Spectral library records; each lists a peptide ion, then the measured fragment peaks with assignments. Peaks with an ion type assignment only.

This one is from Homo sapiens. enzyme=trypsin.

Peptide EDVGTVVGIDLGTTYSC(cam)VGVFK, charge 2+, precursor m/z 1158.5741
[294.18, 9][y2] [357.21, 3][int. VGTV] [450.27, 12][y4] [484.21, 4][b5-H2O] [502.22, 2][b5] [573.29, 4][a6] [583.27, 20][b6-H2O] [601.28, 19][b6] [682.34, 10][b7-H2O] [700.35, 16][b7]
[757.38, 9][b8] [771.39, 2][y14-H2O 2+] [780.38, 2][y14 2+] [852.45, 5][b9-H2O] [870.46, 11][b9] [959.47, 5][y8] [985.49, 3][b10] [1060.51, 3][y9] [1080.55, 2][b11-H2O] [1098.56, 5][b11]
[1099.56, 6][b11 13C] [1149.56, 9][precursor-H2O 2+] [1161.57, 7][y10] [1218.58, 9][y11] [1331.68, 5][y12] [1446.68, 13][y13] [1616.80, 14][y15] [1973.04, 8][y19] [2316.14, 100][precursor]
Estimated confidence: 99%